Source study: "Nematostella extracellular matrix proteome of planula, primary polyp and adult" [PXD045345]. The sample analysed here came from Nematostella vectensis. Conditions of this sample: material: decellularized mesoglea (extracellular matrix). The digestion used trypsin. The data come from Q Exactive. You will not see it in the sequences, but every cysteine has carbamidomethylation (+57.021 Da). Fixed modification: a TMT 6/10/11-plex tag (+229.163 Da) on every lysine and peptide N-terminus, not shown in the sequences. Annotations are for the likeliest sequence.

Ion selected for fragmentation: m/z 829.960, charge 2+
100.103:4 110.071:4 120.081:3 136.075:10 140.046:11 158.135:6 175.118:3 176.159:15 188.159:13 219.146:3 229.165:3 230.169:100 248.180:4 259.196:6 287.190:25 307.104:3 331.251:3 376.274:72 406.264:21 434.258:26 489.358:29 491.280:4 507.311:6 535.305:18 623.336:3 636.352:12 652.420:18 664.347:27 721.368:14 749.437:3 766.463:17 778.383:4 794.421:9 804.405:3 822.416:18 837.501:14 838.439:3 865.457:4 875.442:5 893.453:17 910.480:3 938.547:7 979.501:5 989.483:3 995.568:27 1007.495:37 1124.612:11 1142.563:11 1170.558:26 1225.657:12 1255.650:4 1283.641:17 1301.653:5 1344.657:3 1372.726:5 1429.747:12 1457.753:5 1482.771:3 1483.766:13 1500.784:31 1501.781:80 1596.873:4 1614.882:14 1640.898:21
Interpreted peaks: 376.274 is y1 +K | 489.358 is y2 +L | 652.420 is y3 +Y | 766.463 is y4 +N | 837.501 is y5 +A | 938.547 is y6 +T | 995.568 is y7 +G | 1124.612 is y8 +E | 1225.657 is y9 +T | 1372.726 is y10 +F | 287.190 is b1 +G | 434.258 is b2 +F | 535.305 is b3 +T | 664.347 is b4 +E | 721.368 is b5 +G | 822.416 is b6 +T | 893.453 is b7 +A | 1007.495 is b8 +N | 1170.558 is b9 +Y | 1283.641 is b10 +L | 749.437 is y4-NH3 | 804.405 is b6-H2O | 875.442 is b7-H2O | 989.483 is b8-H2O | 259.196 is a1 | 406.264 is a2 | 507.311 is a3 | 636.352 is a4 | 794.421 is a6 | 865.457 is a7 | 979.501 is a8 | 1142.563 is a9 | 1255.650 is a10 | 120.081 is imm F | 136.075 is imm Y | 230.169 is cleaved tag
Top hit: GFTEGTANYLK (confident)
PTMs: only the fixed ones
Calculated mass: 1657.9081 Da
Matched intensity: 70%
Cleavages seen: 10 of 10
Source protein: Protein NDRG3 (NEMVEDRAFT_v1g247562, A7SUY2)
Protein's organism: Nematostella vectensis
Observed mass: 1657.905 Da